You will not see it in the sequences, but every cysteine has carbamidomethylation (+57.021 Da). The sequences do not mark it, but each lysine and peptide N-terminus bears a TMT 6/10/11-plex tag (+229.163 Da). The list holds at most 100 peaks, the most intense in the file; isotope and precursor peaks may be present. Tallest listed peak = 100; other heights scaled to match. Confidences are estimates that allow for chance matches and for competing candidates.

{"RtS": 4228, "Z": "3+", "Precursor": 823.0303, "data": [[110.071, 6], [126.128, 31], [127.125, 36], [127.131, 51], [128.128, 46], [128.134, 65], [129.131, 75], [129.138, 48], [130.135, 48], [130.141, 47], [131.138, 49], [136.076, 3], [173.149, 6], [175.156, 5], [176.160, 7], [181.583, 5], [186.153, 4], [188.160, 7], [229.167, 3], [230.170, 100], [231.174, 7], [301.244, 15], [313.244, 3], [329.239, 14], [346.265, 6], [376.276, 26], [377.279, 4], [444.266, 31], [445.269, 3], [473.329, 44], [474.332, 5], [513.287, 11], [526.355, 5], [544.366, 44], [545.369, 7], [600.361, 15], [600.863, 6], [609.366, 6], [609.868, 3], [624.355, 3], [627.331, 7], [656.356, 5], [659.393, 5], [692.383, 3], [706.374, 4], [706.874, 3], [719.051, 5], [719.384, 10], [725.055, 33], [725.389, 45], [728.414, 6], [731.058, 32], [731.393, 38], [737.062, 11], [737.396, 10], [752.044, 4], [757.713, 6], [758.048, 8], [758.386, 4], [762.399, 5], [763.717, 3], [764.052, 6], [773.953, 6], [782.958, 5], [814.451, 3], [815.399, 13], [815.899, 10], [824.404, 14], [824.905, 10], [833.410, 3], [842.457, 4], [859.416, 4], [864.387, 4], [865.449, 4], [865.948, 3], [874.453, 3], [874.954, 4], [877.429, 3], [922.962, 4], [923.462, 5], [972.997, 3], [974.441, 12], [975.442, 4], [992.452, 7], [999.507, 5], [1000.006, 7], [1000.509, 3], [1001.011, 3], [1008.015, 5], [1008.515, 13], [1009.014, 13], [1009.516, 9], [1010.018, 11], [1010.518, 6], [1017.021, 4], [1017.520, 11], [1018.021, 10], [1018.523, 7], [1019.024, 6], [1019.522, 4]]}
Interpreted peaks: 376.276 = y(1) +K, 473.329 = y(2) +P, 544.366 = y(3) +A, 659.393 = y(4) +D, 329.239 = b(1) +V, 444.266 = b(2) +D, 526.355 = y(3)-H2O, 728.414 = y(5)-H3PO4, 842.457 = y(6)-H3PO4, 600.361 = y(7)-H3PO4^2+, 513.287 = b(3)-H3PO4, 627.331 = b(4)-H3PO4, 301.244 = a(1), 136.076 = immonium Y, 230.170 = tag ion, 126.128 = reporter, 127.125 = reporter, 127.131 = reporter, 128.128 = reporter, 128.134 = reporter, 129.131 = reporter, 129.138 = reporter, 130.135 = reporter, 130.141 = reporter, 131.138 = reporter, 231.174 = tag ion M+1, 377.279 = y(1) M+1, 445.269 = b(2) M+1, 474.332 = y(2) M+1, 545.369 = y(3) M+1, 600.863 = y(7)-H3PO4^2+ M+1
Candidates, best first:
  VDS(+79.97)NYS(+79.97)DKNS(+79.97)DAPK	0.85
  VDSNY(+79.97)S(+79.97)DKNS(+79.97)DAPK	0.05
The site of the modification is ambiguous.
Modified residues: phosphorylation on S3, phosphorylation on S6 and phosphorylation on S10
Bonds covered: 6 of 13

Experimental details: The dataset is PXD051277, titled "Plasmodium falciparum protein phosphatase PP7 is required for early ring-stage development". The sample analysed here came from Plasmodium falciparum 3D7. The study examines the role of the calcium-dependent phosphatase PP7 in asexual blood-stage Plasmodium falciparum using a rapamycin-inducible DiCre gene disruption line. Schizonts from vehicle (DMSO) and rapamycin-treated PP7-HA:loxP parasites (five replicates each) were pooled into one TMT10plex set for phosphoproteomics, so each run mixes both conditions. Recorded for this sample: strain: 3D7 DiCre PP7-HA:loxP; material: schizonts (saponin-lysed parasite pellet); medium: RPMI 1640 with Albumax II in human erythrocytes; extract: SMOAC phosphopeptide enrichment, basic reversed-phase fractionation; tmt channels: vehicle (DMSO) vs rapamycin-induced PP7 disruption, 5 each; fraction: fraction 4. Proteins were cut into peptides with trypsin. Acquisition details: instrument Orbitrap Eclipse, fragmentation HCD.